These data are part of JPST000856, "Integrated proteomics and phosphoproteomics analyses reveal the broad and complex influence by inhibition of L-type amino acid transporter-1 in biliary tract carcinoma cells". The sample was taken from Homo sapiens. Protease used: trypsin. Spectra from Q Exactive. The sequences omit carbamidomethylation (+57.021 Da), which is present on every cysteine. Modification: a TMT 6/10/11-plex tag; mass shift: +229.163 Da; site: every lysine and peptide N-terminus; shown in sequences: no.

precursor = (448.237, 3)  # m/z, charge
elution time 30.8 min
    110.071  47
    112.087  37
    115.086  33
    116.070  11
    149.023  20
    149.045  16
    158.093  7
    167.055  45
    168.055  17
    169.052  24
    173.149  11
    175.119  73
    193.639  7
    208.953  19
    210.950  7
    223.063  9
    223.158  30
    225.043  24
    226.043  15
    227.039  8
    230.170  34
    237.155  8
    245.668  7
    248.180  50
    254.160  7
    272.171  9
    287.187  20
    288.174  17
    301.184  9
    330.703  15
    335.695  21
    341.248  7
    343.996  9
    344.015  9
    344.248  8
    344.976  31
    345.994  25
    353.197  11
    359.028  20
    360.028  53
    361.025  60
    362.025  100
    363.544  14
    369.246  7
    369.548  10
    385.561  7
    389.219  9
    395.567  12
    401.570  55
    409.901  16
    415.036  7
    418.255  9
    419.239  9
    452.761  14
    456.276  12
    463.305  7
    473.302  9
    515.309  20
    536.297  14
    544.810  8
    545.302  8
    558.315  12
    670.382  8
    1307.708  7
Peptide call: RSQS(ph)PFRR, fairly high
Chemical formula: C51[13C]4H93N19[15N]O17P
Intensity explained: 20%
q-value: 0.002
Neutral mass: 1341.689 Da
Peak labels: Imm-R-NH3 at 112.087; y_1-NH3 at 158.093; y_1 at 175.119; b_1++ at 193.639; cleaved tag at 230.170; b_2++ at 237.155; y_4++ at 288.174; b_3++ at 301.184; b_4-H3PO4++ at 335.695; b_2-NH3 at 456.276; b_2 at 473.302; y_4-NH3 at 558.315; b_4-H3PO4 at 670.382